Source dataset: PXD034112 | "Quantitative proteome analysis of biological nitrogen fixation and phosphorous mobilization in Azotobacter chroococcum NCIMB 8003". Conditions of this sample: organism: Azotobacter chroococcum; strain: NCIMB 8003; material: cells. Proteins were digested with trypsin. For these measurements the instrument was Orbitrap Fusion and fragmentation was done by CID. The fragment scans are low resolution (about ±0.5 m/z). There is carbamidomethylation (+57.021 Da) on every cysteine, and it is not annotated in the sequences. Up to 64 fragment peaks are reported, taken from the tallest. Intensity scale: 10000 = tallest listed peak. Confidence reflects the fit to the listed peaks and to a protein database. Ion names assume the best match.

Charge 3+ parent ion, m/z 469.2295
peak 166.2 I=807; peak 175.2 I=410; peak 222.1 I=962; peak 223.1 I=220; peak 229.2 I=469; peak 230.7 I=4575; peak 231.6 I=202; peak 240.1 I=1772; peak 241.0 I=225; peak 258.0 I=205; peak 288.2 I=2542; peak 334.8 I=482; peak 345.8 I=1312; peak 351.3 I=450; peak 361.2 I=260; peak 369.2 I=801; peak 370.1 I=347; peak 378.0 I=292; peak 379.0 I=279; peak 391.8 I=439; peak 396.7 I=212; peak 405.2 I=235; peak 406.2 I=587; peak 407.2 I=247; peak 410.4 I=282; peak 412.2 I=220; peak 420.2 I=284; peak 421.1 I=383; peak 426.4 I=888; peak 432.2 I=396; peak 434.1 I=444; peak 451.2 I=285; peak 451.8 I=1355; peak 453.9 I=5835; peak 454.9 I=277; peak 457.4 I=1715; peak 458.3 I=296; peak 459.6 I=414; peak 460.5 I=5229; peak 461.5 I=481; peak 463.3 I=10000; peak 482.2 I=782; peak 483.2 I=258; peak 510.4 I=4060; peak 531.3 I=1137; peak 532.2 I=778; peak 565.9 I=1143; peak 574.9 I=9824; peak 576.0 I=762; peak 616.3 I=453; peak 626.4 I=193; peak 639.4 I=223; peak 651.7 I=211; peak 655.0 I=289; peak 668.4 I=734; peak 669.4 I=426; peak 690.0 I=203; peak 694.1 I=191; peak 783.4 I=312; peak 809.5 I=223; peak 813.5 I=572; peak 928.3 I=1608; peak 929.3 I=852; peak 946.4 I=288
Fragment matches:
175.2  y1
166.2  y2^2
460.5  y3
288.2  y4^2
345.8  y5^2
410.4  y6^2
453.9  y7^2
510.4  y8^2
574.9  y9^2
426.4  y10^3
946.4  b8
616.3  b10^2
565.9  y9-H2O^2
240.1  b2-H2O
369.2  b3-H2O
928.3  b8-H2O
230.7  y3^2 or y5^3
463.3  prec-H2O^3
461.5  y3 M+1
929.3  b8-H2O M+1
Top candidate: EKEISEDDERR
Assignment confidence: confident
Modifications: none
Molecular formula: C55H92N18O25
Matched intensity: 73%
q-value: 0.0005
Precursor neutral mass: 1404.667 Da
Order not shown by the fragments: none